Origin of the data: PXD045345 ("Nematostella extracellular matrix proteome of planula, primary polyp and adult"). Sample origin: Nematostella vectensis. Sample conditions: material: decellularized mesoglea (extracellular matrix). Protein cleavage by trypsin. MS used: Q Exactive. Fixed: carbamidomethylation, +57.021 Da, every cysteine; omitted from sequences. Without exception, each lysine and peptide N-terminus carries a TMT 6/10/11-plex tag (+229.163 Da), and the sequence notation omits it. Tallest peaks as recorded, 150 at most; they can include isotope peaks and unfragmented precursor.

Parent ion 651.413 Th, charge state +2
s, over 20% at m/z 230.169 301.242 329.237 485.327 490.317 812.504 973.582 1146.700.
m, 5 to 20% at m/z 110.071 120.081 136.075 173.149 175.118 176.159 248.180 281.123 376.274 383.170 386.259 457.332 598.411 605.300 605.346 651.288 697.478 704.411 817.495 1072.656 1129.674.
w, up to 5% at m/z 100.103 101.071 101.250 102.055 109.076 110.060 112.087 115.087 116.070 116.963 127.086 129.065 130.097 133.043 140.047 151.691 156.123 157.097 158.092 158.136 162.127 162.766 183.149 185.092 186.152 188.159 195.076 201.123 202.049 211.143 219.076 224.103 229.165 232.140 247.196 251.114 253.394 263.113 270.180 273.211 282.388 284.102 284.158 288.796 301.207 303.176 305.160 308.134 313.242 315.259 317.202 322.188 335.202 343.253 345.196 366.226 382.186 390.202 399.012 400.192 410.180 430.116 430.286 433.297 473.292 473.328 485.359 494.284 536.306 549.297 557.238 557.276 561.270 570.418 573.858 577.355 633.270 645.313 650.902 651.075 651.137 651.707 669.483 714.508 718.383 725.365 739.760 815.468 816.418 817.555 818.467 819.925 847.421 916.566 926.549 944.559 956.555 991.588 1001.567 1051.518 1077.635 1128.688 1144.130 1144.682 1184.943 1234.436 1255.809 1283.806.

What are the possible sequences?
VGVLVDNK
Posterior probability: 99%

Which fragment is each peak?
376.27 [y1], 490.32 [y2], 605.35 [y3], 704.41 [y4], 817.50 [y5], 916.57 [y6], 973.58 [y7], 329.24 [b1], 386.26 [b2], 485.33 [b3], 598.41 [b4], 697.48 [b5], 812.50 [b6], 926.55 [b7], 473.29 [y2-17], 956.56 [y7-17], 301.24 [a1], 457.33 [a3], 570.42 [a4], 669.48 [a5], 157.10 [internal GV], 270.18 [internal GVL], 230.17 [cleaved tag]

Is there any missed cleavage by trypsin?
None present.

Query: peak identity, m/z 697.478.
The annotation at m/z 697.478 is b5, which stands for the first 5 residues (VGVLV), charge 1+.